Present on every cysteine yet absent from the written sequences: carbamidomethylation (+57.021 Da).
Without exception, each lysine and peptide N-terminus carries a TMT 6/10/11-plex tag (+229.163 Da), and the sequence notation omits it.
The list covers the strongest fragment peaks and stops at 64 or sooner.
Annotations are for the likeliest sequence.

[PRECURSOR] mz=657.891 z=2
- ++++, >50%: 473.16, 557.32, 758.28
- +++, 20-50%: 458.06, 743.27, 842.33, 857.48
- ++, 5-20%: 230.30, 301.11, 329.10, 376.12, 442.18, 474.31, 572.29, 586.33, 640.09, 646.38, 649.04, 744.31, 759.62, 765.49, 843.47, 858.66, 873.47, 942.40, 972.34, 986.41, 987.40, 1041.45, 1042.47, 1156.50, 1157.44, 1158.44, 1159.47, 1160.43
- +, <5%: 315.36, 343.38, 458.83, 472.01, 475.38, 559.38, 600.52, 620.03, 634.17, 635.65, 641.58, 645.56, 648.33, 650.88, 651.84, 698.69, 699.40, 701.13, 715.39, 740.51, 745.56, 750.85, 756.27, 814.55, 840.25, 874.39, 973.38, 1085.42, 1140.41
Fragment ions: {"y4+": 559.38, "y7+ +QLG": 857.48, "y8+ +D": 972.34, "b2+ +LD": 458.06, "b3+ +Q": 586.33, "b4+ +L": 699.40, "b5+ +G": 756.27, "b6+ +W": 942.40, "b7+ +V": 1041.45, "b8+ +V": 1140.41, "parent-H2O++": 649.04, "y7+ isotope": 858.66, "y8+ isotope": 973.38, "b7+ isotope": 1042.47}
Likeliest peptide: LDQLGWVVR (confidence 0.90)
Modified residues: only the fixed ones
Formula: C58[13C]4H100N15[15N]O15
Calculated mass: 1313.7659 Da
Explained intensity: 17%
Backbone bonds with an ion: 8 of 8
Protein: Reticulon-2 (Rtn2, O70622)
Position in protein: 144-152
Organism: Mus musculus
Precursor neutral mass: 1313.767 Da
Order not shown by the fragments: none

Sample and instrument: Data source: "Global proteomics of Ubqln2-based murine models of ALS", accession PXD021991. The study's record names Homo sapiens and Mus musculus. Sample details: material: hippocampus; tmt channels: Ubqln2 knockout and wild type littermates mixed; method: TMT10-plex SPS-MS3, Orbitrap Fusion; fraction: 6. The protease here was trypsin. The technique used to fragment the peptides was CID. Fragment m/z values are accurate only to about 0.5.